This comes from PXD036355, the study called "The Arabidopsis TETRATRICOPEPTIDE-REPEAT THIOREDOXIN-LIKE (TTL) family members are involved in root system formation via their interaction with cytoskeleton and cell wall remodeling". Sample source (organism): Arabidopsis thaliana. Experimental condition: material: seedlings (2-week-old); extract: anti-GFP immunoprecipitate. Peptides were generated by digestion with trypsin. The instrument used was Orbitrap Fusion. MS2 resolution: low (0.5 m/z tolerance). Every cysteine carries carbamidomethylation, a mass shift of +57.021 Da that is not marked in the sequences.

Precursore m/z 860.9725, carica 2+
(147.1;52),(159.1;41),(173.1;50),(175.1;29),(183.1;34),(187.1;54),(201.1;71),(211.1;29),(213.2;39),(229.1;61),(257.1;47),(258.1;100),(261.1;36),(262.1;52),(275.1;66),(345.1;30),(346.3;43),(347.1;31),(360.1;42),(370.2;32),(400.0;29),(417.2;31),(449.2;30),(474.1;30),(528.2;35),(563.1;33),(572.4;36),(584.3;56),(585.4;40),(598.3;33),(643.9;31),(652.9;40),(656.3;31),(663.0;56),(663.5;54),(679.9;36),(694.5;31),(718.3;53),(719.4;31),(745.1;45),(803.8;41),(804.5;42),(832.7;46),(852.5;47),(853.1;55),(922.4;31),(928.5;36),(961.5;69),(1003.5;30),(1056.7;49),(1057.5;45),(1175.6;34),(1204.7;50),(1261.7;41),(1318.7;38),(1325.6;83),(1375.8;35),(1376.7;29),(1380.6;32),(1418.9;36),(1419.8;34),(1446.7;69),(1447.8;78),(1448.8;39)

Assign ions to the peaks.
mz,ion
147.1,y1
201.1,a2
211.1,b2-H2O
229.1,b2
257.1,y2-H2O
275.1,y2
346.3,y3
400.0,y4-NH3
417.2,y4
718.3,b6
719.4,b6 M+1
928.5,b8
1003.5,y9
1056.7,b9
1375.8,b12
1376.7,b12 M+1
1446.7,b13
1447.8,b13 M+1

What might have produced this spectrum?
DLLGYRLPQFTAAQK 0.99

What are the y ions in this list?
y1, y2, y3, y4 and y9.

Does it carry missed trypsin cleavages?
1, C-terminal to R6.